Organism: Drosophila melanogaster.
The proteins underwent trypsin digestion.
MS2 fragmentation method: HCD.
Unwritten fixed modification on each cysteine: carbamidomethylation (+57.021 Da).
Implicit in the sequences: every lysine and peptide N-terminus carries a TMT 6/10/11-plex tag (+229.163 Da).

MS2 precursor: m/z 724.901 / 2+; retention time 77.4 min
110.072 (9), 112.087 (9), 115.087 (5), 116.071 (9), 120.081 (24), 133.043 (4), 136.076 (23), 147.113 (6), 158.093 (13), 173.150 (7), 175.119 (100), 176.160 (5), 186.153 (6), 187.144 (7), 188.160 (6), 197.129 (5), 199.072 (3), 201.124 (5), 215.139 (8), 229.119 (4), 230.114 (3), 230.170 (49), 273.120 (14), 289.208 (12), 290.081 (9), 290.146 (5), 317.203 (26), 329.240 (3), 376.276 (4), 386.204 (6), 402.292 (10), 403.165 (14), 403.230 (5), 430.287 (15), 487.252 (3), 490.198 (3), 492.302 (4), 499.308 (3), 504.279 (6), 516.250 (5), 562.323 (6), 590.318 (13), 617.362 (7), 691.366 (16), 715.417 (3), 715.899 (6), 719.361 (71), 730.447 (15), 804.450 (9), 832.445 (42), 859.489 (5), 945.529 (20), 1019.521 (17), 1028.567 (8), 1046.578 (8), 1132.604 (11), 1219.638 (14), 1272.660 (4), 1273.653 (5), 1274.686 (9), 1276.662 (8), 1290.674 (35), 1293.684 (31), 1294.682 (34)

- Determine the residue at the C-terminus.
  R, arginine.

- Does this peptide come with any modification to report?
  The answer is no.

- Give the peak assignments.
  112.087 = R-NH3 immonium | 133.043 = C(cam) immonium | 158.093 = y1-NH3 | 175.119 = y1 | 187.144 = LT-CO internal | 197.129 = LT-H2O internal | 201.124 = LD-CO internal | 215.139 = LT internal | 229.119 = LD internal | 230.170 = cleaved tag | 273.120 = y2-NH3 | 289.208 = a1 | 290.081 = CE internal | 290.146 = y2 | 317.203 = b1 | 386.204 = y3-NH3 | 402.292 = a2 | 403.165 = ICE internal | 403.230 = y3 | 430.287 = b2 | 487.252 = y4-NH3 | 504.279 = y4 | 516.250 = ICEI internal | 562.323 = a3 | 590.318 = b3 | 617.362 = y5 | 691.366 = a4 | 715.899 = parent-H2O²⁺ | 719.361 = b4 | 730.447 = y6 | 804.450 = a5 | 832.445 = b5 | 859.489 = y7 | 945.529 = b6 | 1019.521 = y8 | 1028.567 = b7-H2O | 1046.578 = b7 | 1132.604 = y9 | 1274.686 = b9

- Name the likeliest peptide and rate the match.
  SICEILTLDR 99%

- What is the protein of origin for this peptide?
  Protein DEK (Dek, Q8T0D3), residues 298 to 307.

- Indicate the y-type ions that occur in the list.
  y1, y2, y3, y4, y5, y6, y7, y8 and y9.

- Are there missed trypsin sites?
  No, none.

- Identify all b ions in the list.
  b1, b2, b3, b4, b5, b6, b7 and b9.